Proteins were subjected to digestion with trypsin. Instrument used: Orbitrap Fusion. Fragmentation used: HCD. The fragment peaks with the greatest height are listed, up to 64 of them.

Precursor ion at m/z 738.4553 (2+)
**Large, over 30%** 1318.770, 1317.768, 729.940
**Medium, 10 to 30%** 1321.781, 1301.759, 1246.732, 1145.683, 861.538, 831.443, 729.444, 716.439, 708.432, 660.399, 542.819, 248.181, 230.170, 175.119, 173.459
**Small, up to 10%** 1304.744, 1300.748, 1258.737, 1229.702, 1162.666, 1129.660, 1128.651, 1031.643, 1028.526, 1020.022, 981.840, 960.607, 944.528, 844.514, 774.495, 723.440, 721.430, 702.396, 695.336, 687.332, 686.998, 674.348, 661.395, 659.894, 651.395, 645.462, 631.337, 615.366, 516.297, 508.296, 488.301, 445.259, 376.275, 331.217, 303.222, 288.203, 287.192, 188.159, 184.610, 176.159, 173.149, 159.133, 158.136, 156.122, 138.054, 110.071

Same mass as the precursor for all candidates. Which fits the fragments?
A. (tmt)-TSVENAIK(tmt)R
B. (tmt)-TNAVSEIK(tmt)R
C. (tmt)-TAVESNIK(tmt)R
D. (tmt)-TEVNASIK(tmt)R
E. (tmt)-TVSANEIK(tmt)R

B, i.e. (tmt)-TNAVSEIK(tmt)R. Matched b and y ion counts: 8 for A, 15 for B, 9 for C, 8 for D and 10 for E.

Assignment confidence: 0.99
Peak annotations: 175.119: y1, 230.170: intact tag, 303.222: a1, 331.217: b1, 445.259: b2, 488.301: a3, 516.297: b3, 615.366: b4, 645.462: y3, 651.395: b8²⁺, 702.396: b5, 729.444: precursor-H2O²⁺, 729.940: precursor-NH3²⁺, 774.495: y4, 831.443: b6, 844.514: y5-NH3, 861.538: y5, 944.528: b7, 960.607: y6, 1031.643: y7, 1128.651: y8-NH3, 1145.683: y8